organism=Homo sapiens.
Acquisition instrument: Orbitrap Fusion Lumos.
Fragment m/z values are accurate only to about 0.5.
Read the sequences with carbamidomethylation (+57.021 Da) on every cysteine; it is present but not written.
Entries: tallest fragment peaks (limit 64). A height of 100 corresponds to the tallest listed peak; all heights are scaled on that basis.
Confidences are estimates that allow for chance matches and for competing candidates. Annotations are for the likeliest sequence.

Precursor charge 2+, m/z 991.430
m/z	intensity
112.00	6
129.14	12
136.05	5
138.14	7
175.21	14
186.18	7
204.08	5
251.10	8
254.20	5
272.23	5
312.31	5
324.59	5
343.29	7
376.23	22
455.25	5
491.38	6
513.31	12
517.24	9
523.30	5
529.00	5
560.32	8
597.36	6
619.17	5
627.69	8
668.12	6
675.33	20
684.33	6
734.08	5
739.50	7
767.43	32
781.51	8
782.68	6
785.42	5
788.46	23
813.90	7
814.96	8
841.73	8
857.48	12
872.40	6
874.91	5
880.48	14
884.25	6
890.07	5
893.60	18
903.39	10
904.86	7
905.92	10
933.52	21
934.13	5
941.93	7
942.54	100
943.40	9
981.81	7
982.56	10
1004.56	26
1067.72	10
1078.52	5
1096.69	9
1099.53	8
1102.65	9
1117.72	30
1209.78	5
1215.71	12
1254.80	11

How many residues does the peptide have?
18 amino acid residues.

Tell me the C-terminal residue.
R, arginine.

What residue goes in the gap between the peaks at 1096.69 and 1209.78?
With a residue mass of 113.08, leucine or isoleucine (L/I) matches the gap of 113.09.

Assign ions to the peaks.
y1 = 175.21 | y2-NH3 = 272.23 | y3 = 376.23 | y4 = 491.38 | b6 = 517.24 | y5-H3PO4 = 560.32 | y6-H3PO4 = 675.33 | a8 = 739.50 | b8 = 767.43 | y14-H3PO4(2+) = 785.42 | y7-H3PO4 = 788.46 | y15-H3PO4(2+) = 813.90 | y16-H3PO4(2+) = 857.48 | b9 = 880.48 | y8-H3PO4 = 903.39 | y17(2+) = 941.93 | parent-H3PO4(2+) = 942.54 | parent-H2O(2+) = 982.56 | y9-H3PO4 = 1004.56 | b11-H2O = 1078.52 | b11 = 1096.69 | y9 = 1102.65 | y10-H3PO4 = 1117.72 | b12 = 1209.78 | y10 = 1215.71 | y11-H3PO4 = 1254.80

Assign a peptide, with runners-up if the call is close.
VASGSDLHLTDIDS[Phospho]DSNR (near certain)

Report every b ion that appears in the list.
b6, b8, b9, b11 and b12.

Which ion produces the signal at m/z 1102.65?
Peak at m/z 1102.65, assigned y9: the last 9 residues (TDIDSDSNR), charge 1+.